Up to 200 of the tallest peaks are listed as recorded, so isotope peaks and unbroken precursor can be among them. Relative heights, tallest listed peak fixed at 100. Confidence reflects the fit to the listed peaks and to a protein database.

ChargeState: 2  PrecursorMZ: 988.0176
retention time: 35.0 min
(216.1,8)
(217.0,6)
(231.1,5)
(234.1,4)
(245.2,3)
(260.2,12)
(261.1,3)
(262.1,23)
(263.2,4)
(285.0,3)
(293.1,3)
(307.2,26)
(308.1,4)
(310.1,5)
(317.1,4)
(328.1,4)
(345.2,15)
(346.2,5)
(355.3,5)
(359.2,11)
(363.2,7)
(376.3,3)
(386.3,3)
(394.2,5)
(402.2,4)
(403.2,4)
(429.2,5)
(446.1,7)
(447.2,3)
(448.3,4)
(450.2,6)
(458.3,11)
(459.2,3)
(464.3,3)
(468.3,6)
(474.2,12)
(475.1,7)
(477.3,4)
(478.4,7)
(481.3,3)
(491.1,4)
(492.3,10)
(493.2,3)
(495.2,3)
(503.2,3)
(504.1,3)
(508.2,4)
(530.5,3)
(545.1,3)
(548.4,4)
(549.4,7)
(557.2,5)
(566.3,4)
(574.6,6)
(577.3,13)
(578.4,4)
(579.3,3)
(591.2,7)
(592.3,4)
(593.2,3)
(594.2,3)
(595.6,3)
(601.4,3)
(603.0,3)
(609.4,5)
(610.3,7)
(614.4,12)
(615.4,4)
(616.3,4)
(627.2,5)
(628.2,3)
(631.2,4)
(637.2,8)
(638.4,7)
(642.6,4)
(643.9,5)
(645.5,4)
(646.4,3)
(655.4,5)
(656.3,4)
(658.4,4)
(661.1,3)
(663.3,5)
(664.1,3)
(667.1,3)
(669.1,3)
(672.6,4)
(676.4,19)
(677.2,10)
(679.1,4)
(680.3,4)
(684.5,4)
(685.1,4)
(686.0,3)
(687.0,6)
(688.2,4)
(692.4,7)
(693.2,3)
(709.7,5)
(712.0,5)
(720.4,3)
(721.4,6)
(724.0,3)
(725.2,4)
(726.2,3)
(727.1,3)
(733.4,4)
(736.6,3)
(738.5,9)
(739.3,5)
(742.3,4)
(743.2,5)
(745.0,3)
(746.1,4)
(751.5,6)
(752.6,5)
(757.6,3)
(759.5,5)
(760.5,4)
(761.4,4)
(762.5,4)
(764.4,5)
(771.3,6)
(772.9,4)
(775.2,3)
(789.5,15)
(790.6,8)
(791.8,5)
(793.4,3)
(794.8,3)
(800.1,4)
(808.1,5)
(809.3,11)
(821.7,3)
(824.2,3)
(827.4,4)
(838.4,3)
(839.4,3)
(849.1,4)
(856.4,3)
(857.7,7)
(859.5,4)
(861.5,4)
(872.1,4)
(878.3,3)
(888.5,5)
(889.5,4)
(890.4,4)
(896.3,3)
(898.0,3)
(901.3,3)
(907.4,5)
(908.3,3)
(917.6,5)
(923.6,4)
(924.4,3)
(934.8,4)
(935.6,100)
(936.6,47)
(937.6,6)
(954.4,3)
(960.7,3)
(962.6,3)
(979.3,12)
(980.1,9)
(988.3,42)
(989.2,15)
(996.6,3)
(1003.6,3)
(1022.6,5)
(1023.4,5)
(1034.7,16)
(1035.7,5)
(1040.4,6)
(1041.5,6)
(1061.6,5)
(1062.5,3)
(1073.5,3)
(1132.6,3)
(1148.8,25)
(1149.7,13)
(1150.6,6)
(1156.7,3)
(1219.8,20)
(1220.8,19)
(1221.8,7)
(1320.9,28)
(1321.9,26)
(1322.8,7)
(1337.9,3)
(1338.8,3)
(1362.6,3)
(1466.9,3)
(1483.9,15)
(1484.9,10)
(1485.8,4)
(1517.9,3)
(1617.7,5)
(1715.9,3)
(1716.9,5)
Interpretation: FNTEYTANVPSHGVVVLK
Certainty: 0.99
Close rivals: n/a
Modified residues: none | Chemical formula: C90H139N23O27 | Precursor error: -0.2 ppm | Share of listed intensity explained: 38% | Cleavages seen: 13 of 17 | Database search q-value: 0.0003 | Protein's organism: Ruminiclostridium cellulolyticum | Order not fixed by the main ion series: F1-N2, P10-S11, G13-V14, L17-K18
What each peak is: 935.6 y9, 936.6 y9+i, 1320.9 y13, 1321.9 y13+i, 1148.8 y11, 262.1 b2, 1219.8 y12, 1220.8 y12+i, 1034.7 y10, 1483.9 y14, 345.2 b3-H2O, 1149.7 y11+i, 614.4 y6, 474.2 b4-H2O, 979.3 precursor-H2O^2, 260.2 y2, 809.3 b7-H2O, 359.2 y3, 458.3 y4, 492.3 b4, 1484.9 y14+i, 363.2 b3, 751.5 y7, 1040.4 b9, 655.4 b5, 1035.7 y10+i, 917.6 y9-H2O, 1023.4 b9-NH3, 615.4 y6+i, 827.4 b7, 493.2 b4+i, 245.2 b2-NH3, 459.2 y4+i, 1715.9 b16

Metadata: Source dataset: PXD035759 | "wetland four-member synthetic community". Recorded for this sample: organism: Ruminiclostridium cellulolyticum + Desulfovibrio vulgaris + Methanospirillum hungatei + Methanosaeta concilii; strain: H10 + Hildenborough + JF-1 + GP6; material: cells (quad-culture cell pellet); medium: modified VM medium with 10 g/L cellulose. Proteins were cut into peptides with trypsin. Peptides were fragmented with HCD and the spectra were recorded on LTQ Orbitrap Elite. Expect fragment mass errors of up to 0.5 m/z.